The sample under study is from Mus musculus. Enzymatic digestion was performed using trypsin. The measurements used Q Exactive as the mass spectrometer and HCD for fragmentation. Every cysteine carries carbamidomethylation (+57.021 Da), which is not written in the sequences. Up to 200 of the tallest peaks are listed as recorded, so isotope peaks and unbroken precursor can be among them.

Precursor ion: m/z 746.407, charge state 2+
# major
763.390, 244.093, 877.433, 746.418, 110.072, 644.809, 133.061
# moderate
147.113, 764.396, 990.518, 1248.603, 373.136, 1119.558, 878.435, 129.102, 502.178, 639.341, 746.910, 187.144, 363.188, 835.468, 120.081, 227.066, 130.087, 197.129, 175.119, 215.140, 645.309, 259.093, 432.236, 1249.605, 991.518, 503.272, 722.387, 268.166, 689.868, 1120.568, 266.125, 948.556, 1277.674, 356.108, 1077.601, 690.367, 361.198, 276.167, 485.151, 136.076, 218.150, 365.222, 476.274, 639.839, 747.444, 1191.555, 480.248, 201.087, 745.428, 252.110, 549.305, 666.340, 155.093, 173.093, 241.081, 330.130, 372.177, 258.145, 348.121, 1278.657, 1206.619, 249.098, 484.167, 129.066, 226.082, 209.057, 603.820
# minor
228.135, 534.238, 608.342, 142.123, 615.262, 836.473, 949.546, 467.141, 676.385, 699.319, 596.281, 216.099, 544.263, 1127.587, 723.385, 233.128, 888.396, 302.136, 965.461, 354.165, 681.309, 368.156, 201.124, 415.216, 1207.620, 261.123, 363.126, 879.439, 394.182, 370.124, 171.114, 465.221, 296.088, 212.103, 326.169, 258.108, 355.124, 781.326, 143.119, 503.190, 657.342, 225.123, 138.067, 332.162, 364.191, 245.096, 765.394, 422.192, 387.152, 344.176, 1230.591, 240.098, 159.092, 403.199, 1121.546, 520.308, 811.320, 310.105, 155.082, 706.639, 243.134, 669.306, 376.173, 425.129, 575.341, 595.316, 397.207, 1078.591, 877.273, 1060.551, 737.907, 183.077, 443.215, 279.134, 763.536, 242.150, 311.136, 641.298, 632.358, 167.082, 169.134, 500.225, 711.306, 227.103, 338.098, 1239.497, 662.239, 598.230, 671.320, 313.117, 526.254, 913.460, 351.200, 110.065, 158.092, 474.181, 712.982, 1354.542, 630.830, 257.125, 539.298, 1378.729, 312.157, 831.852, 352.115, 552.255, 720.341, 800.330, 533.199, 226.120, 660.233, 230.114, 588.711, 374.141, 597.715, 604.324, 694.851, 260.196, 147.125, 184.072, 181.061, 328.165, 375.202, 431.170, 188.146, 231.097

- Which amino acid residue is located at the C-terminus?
  K, that is, lysine.

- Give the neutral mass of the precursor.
  That works out to 1490.799 Da: (m/z − 1.00728) × 2.

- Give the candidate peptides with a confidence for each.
  LTAEELLNKDFAK
Confidence: confident, 99%

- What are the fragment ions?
  y1	147.113
y2	218.150
y3	365.222
y4	480.248
y5	608.342
y6	722.387
y7	835.468
y8	948.556
y9	1077.601
y9 2+	539.298
y10	1206.619
y10 2+	603.820
y11	1277.674
y11 2+	639.341
y12	1378.729
y12 2+	689.868
b2	215.140
b4	415.216
b5	544.263
b6	657.342
b10	1127.587
y1-H2O	129.102
y1-NH3	130.087
y2-NH3	201.124
y9-NH3	1060.551
y10-NH3 2+	595.316
y11-NH3 2+	630.830
b2-H2O	197.129
b3-H2O	268.166
b4-H2O	397.207
b5-H2O	526.254
a2	187.144
parent-NH3 2+	737.907
internal TAE	302.136
internal AEE	330.130
internal EEL-H2O	354.165
internal EEL	372.177
internal AEEL	443.215
immonium F	120.081
a2 iso1	188.146
y10 2+ iso1	604.324
y11 2+ iso1	639.839
y12 2+ iso1	690.367
y6 iso1	723.385
y7 iso1	836.473
y10 iso1	1207.620

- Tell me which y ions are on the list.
  y1, y2, y3, y4, y5, y6, y7, y8, y9, y10, y11 and y12.

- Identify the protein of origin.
  AP2-associated protein kinase 1 (Aak1, Q3UHJ0), residues 704 to 716.

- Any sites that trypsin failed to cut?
  Count: 1. Location: after K9.

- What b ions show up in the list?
  b2, b4, b5, b6 and b10.